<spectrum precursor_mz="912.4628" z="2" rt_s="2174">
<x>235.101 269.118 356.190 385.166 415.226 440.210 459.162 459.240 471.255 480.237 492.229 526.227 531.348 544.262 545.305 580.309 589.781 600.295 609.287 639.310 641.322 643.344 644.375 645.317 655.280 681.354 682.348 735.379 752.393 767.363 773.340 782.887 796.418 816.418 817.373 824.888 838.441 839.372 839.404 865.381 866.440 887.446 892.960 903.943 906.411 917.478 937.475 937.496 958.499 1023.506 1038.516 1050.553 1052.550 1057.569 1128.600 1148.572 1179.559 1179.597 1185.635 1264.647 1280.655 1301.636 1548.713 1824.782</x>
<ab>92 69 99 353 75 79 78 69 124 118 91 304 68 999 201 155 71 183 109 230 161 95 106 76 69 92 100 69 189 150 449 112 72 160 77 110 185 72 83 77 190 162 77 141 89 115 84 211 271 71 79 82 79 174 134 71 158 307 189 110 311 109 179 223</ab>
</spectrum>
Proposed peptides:
1. YAYQLGAVAAGDVSSPVR [0.99]
Mods: none; Precursor mass error: -5.7 ppm; Bonds covered: 9 of 17; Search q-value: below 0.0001; Protein match: DUF2332 domain-containing protein (CCNA_03246, A0A0H3CCU0)
Marked peaks: 526.227: b4+ | 545.305: y5+ | 639.310: b5+ | 644.375: y6+ | 767.363: b7+ | 816.418: y8+ | 838.441: a8+ | 866.440: b8+ | 887.446: y9+ | 903.943: p-NH3++ | 937.475: b9+ | 958.499: y10+ | 1057.569: y11+ | 1128.600: y12+ | 1185.635: y13+

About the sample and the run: The sample originates from Caulobacter vibrioides NA1000. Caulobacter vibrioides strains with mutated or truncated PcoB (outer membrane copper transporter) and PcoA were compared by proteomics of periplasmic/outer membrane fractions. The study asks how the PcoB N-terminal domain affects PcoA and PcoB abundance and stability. Sample conditions: strain: NA1000; medium: PYE. Enzyme: trypsin. The spectra were recorded on timsTOF Pro.